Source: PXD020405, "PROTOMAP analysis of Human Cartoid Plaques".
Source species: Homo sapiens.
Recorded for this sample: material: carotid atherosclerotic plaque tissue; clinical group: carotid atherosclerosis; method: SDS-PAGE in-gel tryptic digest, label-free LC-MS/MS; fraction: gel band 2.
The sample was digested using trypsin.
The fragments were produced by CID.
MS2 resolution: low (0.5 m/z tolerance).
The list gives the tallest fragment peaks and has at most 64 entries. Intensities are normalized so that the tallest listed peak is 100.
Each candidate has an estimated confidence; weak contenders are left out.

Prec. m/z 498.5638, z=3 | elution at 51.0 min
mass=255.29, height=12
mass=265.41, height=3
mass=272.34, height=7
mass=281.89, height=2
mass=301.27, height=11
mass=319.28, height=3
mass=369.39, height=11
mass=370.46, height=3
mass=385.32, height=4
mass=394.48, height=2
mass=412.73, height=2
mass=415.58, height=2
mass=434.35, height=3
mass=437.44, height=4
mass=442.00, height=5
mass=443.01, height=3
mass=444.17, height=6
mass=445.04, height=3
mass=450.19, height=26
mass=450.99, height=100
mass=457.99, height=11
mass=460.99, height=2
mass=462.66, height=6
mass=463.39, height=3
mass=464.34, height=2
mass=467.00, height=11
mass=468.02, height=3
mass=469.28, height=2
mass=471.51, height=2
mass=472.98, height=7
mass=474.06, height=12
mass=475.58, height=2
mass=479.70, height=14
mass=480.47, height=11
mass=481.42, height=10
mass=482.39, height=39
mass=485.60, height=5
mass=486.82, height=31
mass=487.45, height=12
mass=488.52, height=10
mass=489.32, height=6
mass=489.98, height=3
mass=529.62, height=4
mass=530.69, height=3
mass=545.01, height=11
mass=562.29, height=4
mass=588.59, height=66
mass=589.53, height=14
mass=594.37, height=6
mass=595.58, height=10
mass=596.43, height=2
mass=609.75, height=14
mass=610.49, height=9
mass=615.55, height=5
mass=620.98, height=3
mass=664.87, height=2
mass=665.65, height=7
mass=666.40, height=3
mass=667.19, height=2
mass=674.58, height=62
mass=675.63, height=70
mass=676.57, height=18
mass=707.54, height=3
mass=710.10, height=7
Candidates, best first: {"GSC(pam)SRPQLC(cam)VC(cam)R": "very likely"}
Mods: propionamide on C3, carbamidomethylation on C9 and carbamidomethylation on C11
Molecular formula: C57H100N22O19S3
Monoisotopic mass: 1492.6697 Da
Precursor mass error: -0.1 ppm
Organism: Homo sapiens
Measured neutral mass: 1492.670 Da
Peak labels:
mass=255.29, height=12 [none]
mass=265.41, height=3 [none]
mass=272.34, height=7 [none]
mass=281.89, height=2 [none]
mass=301.27, height=11 [none]
mass=319.28, height=3 [none]
mass=369.39, height=11 [none]
mass=370.46, height=3 [none]
mass=385.32, height=4 [none]
mass=394.48, height=2 [none]
mass=412.73, height=2 [none]
mass=415.58, height=2 [none]
mass=434.35, height=3 [y3]
mass=437.44, height=4 [none]
mass=442.00, height=5 [none]
mass=443.01, height=3 [none]
mass=444.17, height=6 [none]
mass=445.04, height=3 [none]
mass=450.19, height=26 [none]
mass=450.99, height=100 [b8^2+]
mass=457.99, height=11 [none]
mass=460.99, height=2 [none]
mass=462.66, height=6 [none]
mass=463.39, height=3 [none]
mass=464.34, height=2 [none]
mass=467.00, height=11 [y7^2+]
mass=468.02, height=3 [none]
mass=469.28, height=2 [none]
mass=471.51, height=2 [none]
mass=472.98, height=7 [none]
mass=474.06, height=12 [none]
mass=475.58, height=2 [none]
mass=479.70, height=14 [y11^3+]
mass=480.47, height=11 [none]
mass=481.42, height=10 [none]
mass=482.39, height=39 [none]
mass=485.60, height=5 [none]
mass=486.82, height=31 [none]
mass=487.45, height=12 [none]
mass=488.52, height=10 [none]
mass=489.32, height=6 [none]
mass=489.98, height=3 [none]
mass=529.62, height=4 [none]
mass=530.69, height=3 [none]
mass=545.01, height=11 [y8^2+]
mass=562.29, height=4 [b5]
mass=588.59, height=66 [y9^2+]
mass=589.53, height=14 [none]
mass=594.37, height=6 [y4]
mass=595.58, height=10 [none]
mass=596.43, height=2 [none]
mass=609.75, height=14 [none]
mass=610.49, height=9 [none]
mass=615.55, height=5 [none]
mass=620.98, height=3 [none]
mass=664.87, height=2 [none]
mass=665.65, height=7 [none]
mass=666.40, height=3 [none]
mass=667.19, height=2 [none]
mass=674.58, height=62 [none]
mass=675.63, height=70 [y10^2+]
mass=676.57, height=18 [none]
mass=707.54, height=3 [none]
mass=710.10, height=7 [none]